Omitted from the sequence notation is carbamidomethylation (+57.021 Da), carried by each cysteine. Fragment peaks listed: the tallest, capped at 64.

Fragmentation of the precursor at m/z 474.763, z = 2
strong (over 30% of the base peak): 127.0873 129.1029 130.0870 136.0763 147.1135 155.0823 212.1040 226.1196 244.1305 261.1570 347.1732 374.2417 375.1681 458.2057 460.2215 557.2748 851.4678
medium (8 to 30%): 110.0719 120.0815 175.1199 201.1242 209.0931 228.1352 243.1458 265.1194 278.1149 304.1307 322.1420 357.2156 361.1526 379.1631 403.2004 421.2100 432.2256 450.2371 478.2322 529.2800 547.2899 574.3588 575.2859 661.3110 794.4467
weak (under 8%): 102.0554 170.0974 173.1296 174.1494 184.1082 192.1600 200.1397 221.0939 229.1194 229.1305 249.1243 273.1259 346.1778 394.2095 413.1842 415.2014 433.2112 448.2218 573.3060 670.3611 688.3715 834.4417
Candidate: PGGYTVINK
Assignment confidence: firm
Modifications: none
Elemental formula: C43H69N11O13
Explained intensity: 76%
Protein: Homogentisate 1,2-dioxygenase (HGD, Q93099)
Species: Homo sapiens
Order not fixed by the main ion series: T5-V6
Assigned peaks:
127.0873  a2
129.1029  y1-H2O
130.0870  y1-NH3
136.0763  Imm-Y
147.1135  y1
155.0823  b2
173.1296  int. TV-CO
184.1082  a3
200.1397  int. IN-CO
201.1242  int. TV
212.1040  b3
221.0939  int. GY
228.1352  int. IN
243.1458  y2-H2O
244.1305  y2-NH3
261.1570  y2
265.1194  int. YT
278.1149  int. GGY
304.1307  int. GYT-H2O
322.1420  int. GYT
347.1732  a4
357.2156  y3-NH3
374.2417  y3
375.1681  b4
379.1631  int. GGYT
421.2100  int. GYTV
458.2057  b5-H2O
547.2899  a6
557.2748  b6-H2O
574.3588  y5
575.2859  b6
670.3611  b7-H2O
688.3715  b7
794.4467  y7
834.4417  y8-NH3
851.4678  y8

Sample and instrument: Sample species: Homo sapiens. Sample conditions: clinical group: histologically normal; time: adult; material: liver; extract: basic reversed-phase peptide fractionation; method: basic reversed-phase fractionation, LTQ Orbitrap Velos; fraction: 02. The technique used to fragment the peptides was HCD.